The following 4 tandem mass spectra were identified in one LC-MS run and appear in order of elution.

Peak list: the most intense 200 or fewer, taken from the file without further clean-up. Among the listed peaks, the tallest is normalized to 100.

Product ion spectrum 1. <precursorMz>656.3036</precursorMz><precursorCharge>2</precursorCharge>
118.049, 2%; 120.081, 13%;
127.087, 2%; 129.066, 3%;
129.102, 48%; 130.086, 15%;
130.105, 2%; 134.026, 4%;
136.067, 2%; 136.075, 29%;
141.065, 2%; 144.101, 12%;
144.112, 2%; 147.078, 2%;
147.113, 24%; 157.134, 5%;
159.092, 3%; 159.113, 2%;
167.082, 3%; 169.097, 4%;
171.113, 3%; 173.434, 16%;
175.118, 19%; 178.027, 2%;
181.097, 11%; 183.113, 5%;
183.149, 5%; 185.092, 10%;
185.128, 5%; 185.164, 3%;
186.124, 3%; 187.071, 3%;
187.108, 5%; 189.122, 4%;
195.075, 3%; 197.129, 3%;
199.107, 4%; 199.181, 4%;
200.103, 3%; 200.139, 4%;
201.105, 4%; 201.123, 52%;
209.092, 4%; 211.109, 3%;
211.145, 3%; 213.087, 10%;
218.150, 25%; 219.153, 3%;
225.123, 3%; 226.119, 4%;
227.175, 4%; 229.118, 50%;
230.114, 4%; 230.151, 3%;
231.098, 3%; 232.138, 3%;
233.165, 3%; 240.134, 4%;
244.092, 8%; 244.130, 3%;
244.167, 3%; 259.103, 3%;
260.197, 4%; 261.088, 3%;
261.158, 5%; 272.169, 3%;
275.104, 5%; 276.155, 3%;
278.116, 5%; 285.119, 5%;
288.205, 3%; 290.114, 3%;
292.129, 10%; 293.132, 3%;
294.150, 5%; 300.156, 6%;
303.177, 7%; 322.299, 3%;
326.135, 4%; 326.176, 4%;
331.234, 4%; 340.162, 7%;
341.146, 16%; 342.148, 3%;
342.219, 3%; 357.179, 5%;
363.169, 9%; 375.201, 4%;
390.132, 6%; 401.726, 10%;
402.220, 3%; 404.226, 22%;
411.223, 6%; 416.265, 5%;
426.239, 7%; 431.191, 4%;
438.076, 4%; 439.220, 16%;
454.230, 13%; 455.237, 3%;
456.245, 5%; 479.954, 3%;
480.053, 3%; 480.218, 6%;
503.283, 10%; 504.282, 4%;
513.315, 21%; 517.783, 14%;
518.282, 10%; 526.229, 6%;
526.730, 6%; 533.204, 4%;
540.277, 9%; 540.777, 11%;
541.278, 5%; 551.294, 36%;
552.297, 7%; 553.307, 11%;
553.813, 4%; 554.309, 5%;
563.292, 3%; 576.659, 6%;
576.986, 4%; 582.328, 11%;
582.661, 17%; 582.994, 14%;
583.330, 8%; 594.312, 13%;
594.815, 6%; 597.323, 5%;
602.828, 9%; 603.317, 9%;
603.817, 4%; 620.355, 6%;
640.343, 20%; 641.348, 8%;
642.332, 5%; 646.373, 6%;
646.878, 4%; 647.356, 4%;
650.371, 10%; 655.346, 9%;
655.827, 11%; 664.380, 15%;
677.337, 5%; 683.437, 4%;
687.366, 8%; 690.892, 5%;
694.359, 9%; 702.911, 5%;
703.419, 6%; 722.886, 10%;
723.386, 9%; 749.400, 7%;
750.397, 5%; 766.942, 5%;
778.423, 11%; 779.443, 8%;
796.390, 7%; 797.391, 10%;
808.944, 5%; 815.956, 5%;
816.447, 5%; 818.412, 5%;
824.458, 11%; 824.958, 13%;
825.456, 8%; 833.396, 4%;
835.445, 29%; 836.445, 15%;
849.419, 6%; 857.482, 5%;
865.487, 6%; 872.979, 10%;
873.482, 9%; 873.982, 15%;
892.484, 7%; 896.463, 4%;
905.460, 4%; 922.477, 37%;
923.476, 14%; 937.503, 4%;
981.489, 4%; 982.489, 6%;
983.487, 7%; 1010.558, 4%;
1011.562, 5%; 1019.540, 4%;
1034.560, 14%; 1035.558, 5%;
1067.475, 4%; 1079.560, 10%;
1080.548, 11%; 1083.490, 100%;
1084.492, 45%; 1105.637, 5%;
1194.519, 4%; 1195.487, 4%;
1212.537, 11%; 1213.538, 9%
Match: VEC[+58.0055]SGNLFTQR (prob. 90%)
Observed mass: 1310.593 Da
Peak assignments: imm. F = 120.081; y1 = 175.118; a2 = 201.123; b2-H2O = 211.109; b2 = 229.118; internal-SGN = 259.103; y2 = 303.177; internal-NLF = 375.201; b3 = 390.132; y3 = 404.226; y4 = 551.294; y4 isotope = 552.297; y5-H2O = 646.373; y5-NH3 = 647.356; y5 = 664.380; y6 = 778.423; y7-NH3 = 818.412; y7 = 835.445; y7 isotope = 836.445; y8-NH3 = 905.460; y8 = 922.477; y8 isotope = 923.476; y9 = 1083.490; y9 isotope = 1084.492; y10-H2O = 1194.519; y10 = 1212.537; y10 isotope = 1213.538

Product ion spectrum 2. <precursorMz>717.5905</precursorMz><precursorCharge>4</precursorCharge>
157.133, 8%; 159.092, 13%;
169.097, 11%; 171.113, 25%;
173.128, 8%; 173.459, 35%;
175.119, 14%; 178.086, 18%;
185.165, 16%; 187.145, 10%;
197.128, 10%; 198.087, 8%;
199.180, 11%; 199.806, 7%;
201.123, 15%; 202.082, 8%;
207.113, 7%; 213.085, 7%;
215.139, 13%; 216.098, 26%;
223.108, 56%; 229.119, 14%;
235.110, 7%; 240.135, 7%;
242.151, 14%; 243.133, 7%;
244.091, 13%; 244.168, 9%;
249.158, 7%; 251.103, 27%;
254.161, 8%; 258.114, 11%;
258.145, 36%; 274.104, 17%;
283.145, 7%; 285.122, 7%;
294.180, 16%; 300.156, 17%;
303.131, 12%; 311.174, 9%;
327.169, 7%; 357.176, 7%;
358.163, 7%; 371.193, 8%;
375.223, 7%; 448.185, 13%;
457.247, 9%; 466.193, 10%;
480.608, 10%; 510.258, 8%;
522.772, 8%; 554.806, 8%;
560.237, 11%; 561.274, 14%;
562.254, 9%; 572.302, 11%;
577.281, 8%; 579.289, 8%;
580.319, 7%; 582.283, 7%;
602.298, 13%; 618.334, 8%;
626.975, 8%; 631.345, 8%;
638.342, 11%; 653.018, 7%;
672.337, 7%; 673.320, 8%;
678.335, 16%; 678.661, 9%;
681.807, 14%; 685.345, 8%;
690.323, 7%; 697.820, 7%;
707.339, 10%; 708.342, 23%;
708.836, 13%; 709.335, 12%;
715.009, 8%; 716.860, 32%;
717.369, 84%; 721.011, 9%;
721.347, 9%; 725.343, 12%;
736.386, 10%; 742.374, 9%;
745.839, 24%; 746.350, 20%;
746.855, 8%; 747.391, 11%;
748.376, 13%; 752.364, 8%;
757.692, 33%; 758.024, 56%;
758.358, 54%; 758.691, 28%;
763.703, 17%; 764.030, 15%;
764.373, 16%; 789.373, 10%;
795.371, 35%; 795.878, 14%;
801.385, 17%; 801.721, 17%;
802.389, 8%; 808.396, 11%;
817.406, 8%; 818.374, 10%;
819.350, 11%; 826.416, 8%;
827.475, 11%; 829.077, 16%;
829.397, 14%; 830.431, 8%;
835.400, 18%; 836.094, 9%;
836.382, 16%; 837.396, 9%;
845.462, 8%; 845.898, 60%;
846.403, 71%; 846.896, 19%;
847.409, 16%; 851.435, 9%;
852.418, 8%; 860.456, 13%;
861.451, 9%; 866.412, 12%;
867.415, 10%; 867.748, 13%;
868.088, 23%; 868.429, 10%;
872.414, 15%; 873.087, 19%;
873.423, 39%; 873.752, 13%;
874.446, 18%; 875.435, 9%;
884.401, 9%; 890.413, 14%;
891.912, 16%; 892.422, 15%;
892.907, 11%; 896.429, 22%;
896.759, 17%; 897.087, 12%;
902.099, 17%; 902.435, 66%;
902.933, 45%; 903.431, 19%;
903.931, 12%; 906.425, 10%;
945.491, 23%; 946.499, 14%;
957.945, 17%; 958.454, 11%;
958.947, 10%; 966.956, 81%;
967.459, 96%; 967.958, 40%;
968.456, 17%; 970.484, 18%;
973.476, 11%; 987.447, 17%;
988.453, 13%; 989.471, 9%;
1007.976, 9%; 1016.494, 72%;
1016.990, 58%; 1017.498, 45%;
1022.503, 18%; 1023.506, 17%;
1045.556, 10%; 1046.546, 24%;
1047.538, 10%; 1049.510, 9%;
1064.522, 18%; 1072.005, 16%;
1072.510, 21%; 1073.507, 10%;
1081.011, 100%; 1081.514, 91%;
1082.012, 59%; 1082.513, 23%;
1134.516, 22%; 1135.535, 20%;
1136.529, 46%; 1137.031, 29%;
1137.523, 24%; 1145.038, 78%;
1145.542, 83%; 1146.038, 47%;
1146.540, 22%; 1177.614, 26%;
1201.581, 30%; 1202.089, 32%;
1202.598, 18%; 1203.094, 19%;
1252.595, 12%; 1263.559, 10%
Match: YSNTLQEVELTVQKDREC[+58.0055]ESYFK (prob. 90%)
Observed mass: 2866.333 Da
Peak assignments: internal-TV-CO = 173.128; internal-TL-CO = 187.145; internal-TL-H2O = 197.128; internal-NT-H2O = 198.087; internal-TV = 201.123; internal-SN = 202.082; internal-TL = 215.139; internal-NT = 216.098; a2 = 223.108; internal-EV = 229.119; internal-LQ = 242.151; internal-EL = 243.133; b2 = 251.103; internal-QE = 258.114; internal-SNT-H2O = 285.122; y2 = 294.180; internal-SNT = 303.131; internal-QEV = 357.176; internal-EVE = 358.163; internal-LQE = 371.193; b4-H2O = 448.185; y3 = 457.247; b4 = 466.193; y8²⁺ = 560.237; b5-H2O = 561.274; b5-NH3 = 562.254; b5 = 579.289; y5 = 673.320; y10²⁺ = 681.807; b6-NH3 = 690.323; b6 = 707.339; y17³⁺ = 721.011; y17³⁺ isotope = 721.347; y11²⁺ = 745.839; y11²⁺ isotope = 746.350; y11²⁺ 2nd isotope = 746.855; y18³⁺ = 763.703; y18³⁺ isotope = 764.030; y18³⁺ 2nd isotope = 764.373; y12²⁺ = 795.371; y12²⁺ isotope = 795.878; y19³⁺ = 801.385; y19³⁺ isotope = 801.721; a7 = 808.396; b7-H2O = 818.374; b7-NH3 = 819.350; b7 = 836.382; y13-NH3²⁺ = 837.396; y13²⁺ = 845.898; y13²⁺ isotope = 846.403; y13²⁺ 2nd isotope = 846.896; y13²⁺ 3rd isotope = 847.409; b15-NH3²⁺ = 866.412; y21³⁺ = 873.087; y21³⁺ isotope = 873.423; y21³⁺ 2nd isotope = 873.752; y22³⁺ = 902.099; y14²⁺ = 902.435; y14²⁺ isotope = 902.933; y14²⁺ 2nd isotope = 903.431; y14²⁺ 3rd isotope = 903.931; y15-H2O²⁺ = 957.945; y15-H2O²⁺ isotope = 958.454; y15-H2O²⁺ 2nd isotope = 958.947; y15²⁺ = 966.956; y15²⁺ isotope = 967.459; y15²⁺ 2nd isotope = 967.958; y15²⁺ 3rd isotope = 968.456; y16-NH3²⁺ = 1007.976; y16²⁺ = 1016.494; y16²⁺ isotope = 1016.990; y16²⁺ 2nd isotope = 1017.498; y17-H2O²⁺ = 1072.005; y17-H2O²⁺ isotope = 1072.510; y17²⁺ = 1081.011; y17²⁺ isotope = 1081.514; y17²⁺ 2nd isotope = 1082.012; y17²⁺ 3rd isotope = 1082.513; y18-NH3²⁺ = 1136.529; y18-NH3²⁺ isotope = 1137.031; y18-NH3²⁺ 2nd isotope = 1137.523; y18²⁺ = 1145.038; y18²⁺ isotope = 1145.542; y18²⁺ 2nd isotope = 1146.038; y18²⁺ 3rd isotope = 1146.540; y19²⁺ = 1201.581; y19²⁺ isotope = 1202.089; y19²⁺ 2nd isotope = 1202.598; y19²⁺ 3rd isotope = 1203.094

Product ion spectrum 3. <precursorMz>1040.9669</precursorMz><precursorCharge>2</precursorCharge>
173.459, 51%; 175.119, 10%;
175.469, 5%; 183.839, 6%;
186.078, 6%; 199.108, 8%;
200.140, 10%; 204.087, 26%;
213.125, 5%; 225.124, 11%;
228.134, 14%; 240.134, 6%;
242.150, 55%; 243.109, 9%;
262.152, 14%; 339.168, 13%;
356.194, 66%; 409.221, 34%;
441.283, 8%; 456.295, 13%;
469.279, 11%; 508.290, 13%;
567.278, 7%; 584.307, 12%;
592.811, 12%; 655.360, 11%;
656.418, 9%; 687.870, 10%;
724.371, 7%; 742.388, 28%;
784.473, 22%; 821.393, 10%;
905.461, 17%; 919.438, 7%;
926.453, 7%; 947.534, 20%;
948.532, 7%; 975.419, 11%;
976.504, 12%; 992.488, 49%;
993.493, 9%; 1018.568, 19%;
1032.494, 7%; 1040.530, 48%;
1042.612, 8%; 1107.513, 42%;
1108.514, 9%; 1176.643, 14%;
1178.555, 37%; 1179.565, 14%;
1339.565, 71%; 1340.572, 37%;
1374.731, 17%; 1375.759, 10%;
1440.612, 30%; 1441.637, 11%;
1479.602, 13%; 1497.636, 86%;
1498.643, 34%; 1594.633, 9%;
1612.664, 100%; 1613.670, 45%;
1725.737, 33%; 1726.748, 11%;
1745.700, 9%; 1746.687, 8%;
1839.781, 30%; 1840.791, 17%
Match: LQNLDGTC[+58.0055]ADSYSFVFSR (prob. 90%)
Observed mass: 2079.919 Da
Peak assignments: y1 = 175.119; internal-NL-CO = 200.140; b2-NH3 = 225.124; internal-NL = 228.134; b2 = 242.150; internal-QN = 243.109; y2 = 262.152; b3-NH3 = 339.168; b3 = 356.194; y3 = 409.221; a4 = 441.283; b4 = 469.279; y4 = 508.290; b5-NH3 = 567.278; b5 = 584.307; y5 = 655.360; b7-H2O = 724.371; y7 = 905.461; y17-H2O²⁺ = 975.419; y8 = 992.488; y8 isotope = 993.493; y9 = 1107.513; y9 isotope = 1108.514; y10 = 1178.555; y10 isotope = 1179.565; b12 = 1339.565; b12 isotope = 1340.572; y12 = 1440.612; y12 isotope = 1441.637; y13 = 1497.636; y13 isotope = 1498.643; y14 = 1612.664; y14 isotope = 1613.670; y15 = 1725.737; y15 isotope = 1726.748; y16 = 1839.781; y16 isotope = 1840.791

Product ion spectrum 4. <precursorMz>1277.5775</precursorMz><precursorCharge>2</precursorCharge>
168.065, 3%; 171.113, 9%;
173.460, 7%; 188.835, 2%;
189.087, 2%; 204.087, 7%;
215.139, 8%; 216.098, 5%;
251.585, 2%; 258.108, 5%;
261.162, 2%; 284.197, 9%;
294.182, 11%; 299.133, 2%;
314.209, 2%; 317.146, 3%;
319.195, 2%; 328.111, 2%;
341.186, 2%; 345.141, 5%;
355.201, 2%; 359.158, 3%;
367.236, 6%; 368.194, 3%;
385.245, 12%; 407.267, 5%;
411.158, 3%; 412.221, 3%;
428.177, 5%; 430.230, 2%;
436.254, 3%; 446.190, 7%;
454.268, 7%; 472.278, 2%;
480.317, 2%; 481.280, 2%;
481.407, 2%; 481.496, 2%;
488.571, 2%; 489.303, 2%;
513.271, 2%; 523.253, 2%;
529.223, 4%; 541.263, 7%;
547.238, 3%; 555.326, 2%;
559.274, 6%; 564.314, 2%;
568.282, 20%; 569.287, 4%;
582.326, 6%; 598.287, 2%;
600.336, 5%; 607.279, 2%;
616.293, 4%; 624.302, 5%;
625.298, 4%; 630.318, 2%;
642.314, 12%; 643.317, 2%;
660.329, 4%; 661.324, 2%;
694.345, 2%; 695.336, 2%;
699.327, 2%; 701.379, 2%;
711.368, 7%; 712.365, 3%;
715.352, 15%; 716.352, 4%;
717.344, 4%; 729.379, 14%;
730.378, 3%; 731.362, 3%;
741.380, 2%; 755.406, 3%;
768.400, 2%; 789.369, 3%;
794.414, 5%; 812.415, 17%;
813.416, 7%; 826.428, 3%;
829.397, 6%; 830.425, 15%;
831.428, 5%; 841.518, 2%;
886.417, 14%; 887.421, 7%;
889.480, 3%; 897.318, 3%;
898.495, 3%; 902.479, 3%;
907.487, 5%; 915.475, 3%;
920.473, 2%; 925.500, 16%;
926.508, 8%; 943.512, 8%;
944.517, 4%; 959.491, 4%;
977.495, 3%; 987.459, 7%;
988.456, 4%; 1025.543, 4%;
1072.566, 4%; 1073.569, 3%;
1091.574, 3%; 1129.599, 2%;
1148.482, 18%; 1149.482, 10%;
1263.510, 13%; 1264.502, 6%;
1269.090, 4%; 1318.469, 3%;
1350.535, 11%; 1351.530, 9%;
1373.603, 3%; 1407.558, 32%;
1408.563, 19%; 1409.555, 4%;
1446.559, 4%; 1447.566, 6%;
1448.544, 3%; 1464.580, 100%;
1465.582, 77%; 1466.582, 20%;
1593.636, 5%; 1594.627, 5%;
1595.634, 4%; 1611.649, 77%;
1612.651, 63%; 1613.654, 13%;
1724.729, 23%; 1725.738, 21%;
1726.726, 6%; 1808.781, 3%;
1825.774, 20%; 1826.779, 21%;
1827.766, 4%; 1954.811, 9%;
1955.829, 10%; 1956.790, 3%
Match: AVLTSQETLFGGSDC[+58.0055]TGNFC[+58.0055]LFK (prob. 90%)
Observed mass: 2553.140 Da
Peak assignments: b2 = 171.113; internal-TS = 189.087; internal-LT = 215.139; internal-SQ = 216.098; internal-QE = 258.108; internal-LF = 261.162; b3 = 284.197; y2 = 294.182; internal-TSQ-H2O = 299.133; internal-VLT = 314.209; internal-TSQ = 317.146; internal-SQE = 345.141; internal-QET = 359.158; b4-H2O = 367.236; b4 = 385.245; y3 = 407.267; internal-LTSQ = 430.230; internal-TSQE = 446.190; b5-H2O = 454.268; b5 = 472.278; y4 = 568.282; y4 isotope = 569.287; b6-H2O = 582.326; b6 = 600.336; a7 = 701.379; b7-H2O = 711.368; b7-H2O isotope = 712.365; y5 = 715.352; y5 isotope = 716.352; y5 2nd isotope = 717.344; b7 = 729.379; b7 isotope = 730.378; b8-H2O = 812.415; b8-H2O isotope = 813.416; y6 = 829.397; b8 = 830.425; b8 isotope = 831.428; y7 = 886.417; y7 isotope = 887.421; b9-H2O = 925.500; b9-H2O isotope = 926.508; b9 = 943.512; b9 isotope = 944.517; y8 = 987.459; y8 isotope = 988.456; b10-H2O = 1072.566; b10-H2O isotope = 1073.569; b11-H2O = 1129.599; y9 = 1148.482; y9 isotope = 1149.482; y10 = 1263.510; y10 isotope = 1264.502; y11 = 1350.535; y11 isotope = 1351.530; y12 = 1407.558; y12 isotope = 1408.563; y12 2nd isotope = 1409.555; y13-H2O = 1446.559; y13-NH3 = 1447.566; y13 = 1464.580; y13 isotope = 1465.582; y13 2nd isotope = 1466.582; y14-H2O = 1593.636; y14-NH3 = 1594.627; y14-NH3 isotope = 1595.634; y14 = 1611.649; y14 isotope = 1612.651; y14 2nd isotope = 1613.654; y15 = 1724.729; y15 isotope = 1725.738; y15 2nd isotope = 1726.726; y16 = 1825.774; y16 isotope = 1826.779; y16 2nd isotope = 1827.766; y17 = 1954.811; y17 isotope = 1955.829

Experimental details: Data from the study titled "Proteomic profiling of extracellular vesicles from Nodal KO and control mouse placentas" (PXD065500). Biological source: Mus musculus. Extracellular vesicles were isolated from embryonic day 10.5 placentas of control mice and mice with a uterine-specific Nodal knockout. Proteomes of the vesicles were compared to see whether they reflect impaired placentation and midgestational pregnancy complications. The sample: material: placental extracellular vesicles; time: embryonic day 10.5; extract: size exclusion chromatography EVs, gel band. Digestion enzyme: trypsin. The instrument in this experiment was Orbitrap Fusion.